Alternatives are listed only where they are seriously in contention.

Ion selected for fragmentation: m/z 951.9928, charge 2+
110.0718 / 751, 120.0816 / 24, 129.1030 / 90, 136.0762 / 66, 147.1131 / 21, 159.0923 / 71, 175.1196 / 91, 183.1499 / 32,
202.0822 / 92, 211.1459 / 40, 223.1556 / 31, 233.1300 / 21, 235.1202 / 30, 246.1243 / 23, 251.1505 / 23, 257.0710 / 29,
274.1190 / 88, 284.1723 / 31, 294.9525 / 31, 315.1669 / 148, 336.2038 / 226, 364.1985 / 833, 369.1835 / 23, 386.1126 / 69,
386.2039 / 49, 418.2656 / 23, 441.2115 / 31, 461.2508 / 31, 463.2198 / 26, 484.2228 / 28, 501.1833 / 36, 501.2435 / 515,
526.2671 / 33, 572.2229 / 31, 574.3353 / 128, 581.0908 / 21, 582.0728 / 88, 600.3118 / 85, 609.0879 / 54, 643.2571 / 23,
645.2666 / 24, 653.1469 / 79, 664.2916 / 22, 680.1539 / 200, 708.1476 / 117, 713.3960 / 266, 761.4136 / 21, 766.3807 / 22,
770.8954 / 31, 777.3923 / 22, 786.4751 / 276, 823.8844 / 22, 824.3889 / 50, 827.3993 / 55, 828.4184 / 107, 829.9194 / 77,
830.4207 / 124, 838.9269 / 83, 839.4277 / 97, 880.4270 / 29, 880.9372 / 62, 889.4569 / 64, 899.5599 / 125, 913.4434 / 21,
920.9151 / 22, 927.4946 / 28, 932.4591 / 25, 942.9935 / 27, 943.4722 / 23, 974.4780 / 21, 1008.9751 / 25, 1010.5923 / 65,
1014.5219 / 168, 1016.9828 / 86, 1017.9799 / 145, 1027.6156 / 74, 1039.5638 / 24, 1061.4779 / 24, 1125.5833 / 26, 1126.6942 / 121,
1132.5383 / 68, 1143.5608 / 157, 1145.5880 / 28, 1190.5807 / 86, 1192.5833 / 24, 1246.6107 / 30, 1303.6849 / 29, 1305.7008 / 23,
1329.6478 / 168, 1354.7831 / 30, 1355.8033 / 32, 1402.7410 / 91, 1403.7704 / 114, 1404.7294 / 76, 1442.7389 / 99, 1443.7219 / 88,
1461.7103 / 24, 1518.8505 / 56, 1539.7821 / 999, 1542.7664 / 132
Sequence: [Acetyl]-ALHPLWESVDLVPGGDR (confidence 0.99)
Chemical formula: C86H131N23O26
Monoisotopic mass: 1901.9636 Da
Matched intensity: 60%
Cleavages seen: 12 of 16
Protein: Carbonic anhydrase 5B, mitochondrial (CA5B, Q9Y2D0)
Precursor neutral mass: 1901.971 Da
Order not shown by the fragments: A1-L2, P13-D16
Marked peaks: 110.0718 (immonium H) | 159.0923 (immonium W) | 175.1196 (y1+) | 183.1499 (int PL-CO) | 211.1459 (int PL) | 223.1556 (int LH-CO) | 235.1202 (int HP) | 251.1505 (int LH) | 336.2038 (a3+) | 364.1985 (b3+) | 461.2508 (b4+) | 484.2228 (y5-NH3+) | 501.2435 (y5+) | 526.2671 (int PLWE) | 574.3353 (b5+) | 600.3118 (y6+) | 713.3960 (y7+) | 828.4184 (y8+) | 829.9194 (y15-H2O++) | 830.4207 (y15-NH3++) | 838.9269 (y15++) | 839.4277 (y15++ 13C) | 889.4569 (b7+) | 927.4946 (y9+) | 942.9935 (precursor-H2O++) | 943.4722 (precursor-NH3++) | 1014.5219 (y10+) | 1143.5608 (y11+) | 1190.5807 (b10+) | 1303.6849 (b11+) | 1329.6478 (y12+) | 1402.7410 (b12+) | 1442.7389 (y13+) | 1539.7821 (y14+)

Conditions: Species of origin: Homo sapiens. The proteins were cleaved with trypsin. Fragmentation: HCD.